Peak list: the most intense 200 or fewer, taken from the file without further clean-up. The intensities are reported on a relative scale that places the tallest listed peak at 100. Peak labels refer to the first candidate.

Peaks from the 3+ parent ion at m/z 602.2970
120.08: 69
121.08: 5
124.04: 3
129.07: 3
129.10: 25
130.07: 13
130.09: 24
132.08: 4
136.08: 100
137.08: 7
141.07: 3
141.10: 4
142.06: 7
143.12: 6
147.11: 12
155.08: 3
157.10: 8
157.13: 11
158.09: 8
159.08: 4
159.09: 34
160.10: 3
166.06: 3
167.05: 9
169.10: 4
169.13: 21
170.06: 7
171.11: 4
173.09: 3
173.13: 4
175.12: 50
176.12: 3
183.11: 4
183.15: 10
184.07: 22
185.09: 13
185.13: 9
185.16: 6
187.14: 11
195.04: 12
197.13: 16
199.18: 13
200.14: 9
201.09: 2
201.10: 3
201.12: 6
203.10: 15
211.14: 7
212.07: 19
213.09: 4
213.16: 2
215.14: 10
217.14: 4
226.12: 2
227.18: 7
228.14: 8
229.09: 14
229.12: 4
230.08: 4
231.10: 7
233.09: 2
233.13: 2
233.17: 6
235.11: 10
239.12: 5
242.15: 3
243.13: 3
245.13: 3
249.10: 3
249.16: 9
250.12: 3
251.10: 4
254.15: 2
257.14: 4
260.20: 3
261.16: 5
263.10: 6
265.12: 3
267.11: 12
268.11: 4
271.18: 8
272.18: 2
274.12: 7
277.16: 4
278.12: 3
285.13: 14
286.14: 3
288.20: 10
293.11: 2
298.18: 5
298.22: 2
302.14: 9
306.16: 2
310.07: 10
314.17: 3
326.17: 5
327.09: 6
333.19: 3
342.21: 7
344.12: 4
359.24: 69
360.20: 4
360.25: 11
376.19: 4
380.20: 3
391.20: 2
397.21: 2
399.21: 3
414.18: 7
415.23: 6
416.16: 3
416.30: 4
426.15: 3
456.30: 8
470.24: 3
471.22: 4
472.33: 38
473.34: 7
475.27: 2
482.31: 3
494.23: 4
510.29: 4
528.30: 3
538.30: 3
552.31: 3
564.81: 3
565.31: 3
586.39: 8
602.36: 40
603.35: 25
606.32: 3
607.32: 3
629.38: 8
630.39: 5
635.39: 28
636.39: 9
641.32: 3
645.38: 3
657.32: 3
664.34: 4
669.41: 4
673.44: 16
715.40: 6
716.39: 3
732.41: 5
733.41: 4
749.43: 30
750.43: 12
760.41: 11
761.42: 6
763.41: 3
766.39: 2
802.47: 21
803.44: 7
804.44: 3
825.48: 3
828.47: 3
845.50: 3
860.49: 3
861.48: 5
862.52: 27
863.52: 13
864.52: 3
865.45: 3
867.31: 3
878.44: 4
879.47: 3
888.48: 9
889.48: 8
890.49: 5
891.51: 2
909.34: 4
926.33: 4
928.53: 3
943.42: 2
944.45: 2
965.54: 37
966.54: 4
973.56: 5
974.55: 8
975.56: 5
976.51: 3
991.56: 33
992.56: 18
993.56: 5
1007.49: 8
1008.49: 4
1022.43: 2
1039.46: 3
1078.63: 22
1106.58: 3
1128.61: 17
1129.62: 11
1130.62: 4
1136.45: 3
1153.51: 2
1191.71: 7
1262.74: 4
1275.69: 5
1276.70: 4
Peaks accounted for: 120.08 is immonium F; 121.08 is immonium F iso1; 136.08 is immonium Y; 137.08 is immonium Y iso1; 157.13 is internal IA-28; 158.09 is y1-17; 159.09 is immonium W; 160.10 is immonium W iso1; 175.12 is y1; 176.12 is y1 iso1; 185.13 is internal IA; 200.14 is internal LN-28; 201.10 is a2; 212.07 is b2-17; 215.14 is internal EL-28; 228.14 is internal LN; 229.09 is b2; 230.08 is internal ND; 239.12 is internal HE-28; 243.13 is internal EL; 249.10 is internal HE-18; 249.16 is internal YI-28; 250.12 is internal NY-28; 257.14 is internal FH-28; 267.11 is internal HE; 271.18 is y2-17; 277.16 is internal YI; 278.12 is internal NY; 285.13 is internal FH; 286.14 is internal FH iso1; 288.20 is y2; 298.22 is internal IAL; 327.09 is b3-17; 342.21 is y3-17; 344.12 is b3; 359.24 is y3; 360.25 is y3 iso1; 380.20 is internal HEL; 391.20 is internal LNY; 414.18 is internal FHE; 471.22 is internal WFH; 472.33 is y4; 494.23 is internal HELN; 564.81 is y9^2+; 565.31 is y9^2+ iso1; 635.39 is y5; 636.39 is y5 iso1; 732.41 is y6-17; 733.41 is y6-17 iso1; 749.43 is y6; 750.43 is y6 iso1; 845.50 is y7-17; 862.52 is y7; 863.52 is y7 iso1; 864.52 is y7 iso2; 973.56 is y8-18; 991.56 is y8; 992.56 is y8 iso1; 993.56 is y8 iso2; 1128.61 is y9; 1129.62 is y9 iso1; 1130.62 is y9 iso2; 1275.69 is y10; 1276.70 is y10 iso1
Proposed peptide: NNDWFHELNYIALR, very strong, 99%
Mods: none
Intensity explained: 49%
Bonds covered: 12 of 13
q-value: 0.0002

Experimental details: The protease used was trypsin. Spectra were acquired by HCD fragmentation; the instrument was Q Exactive HF.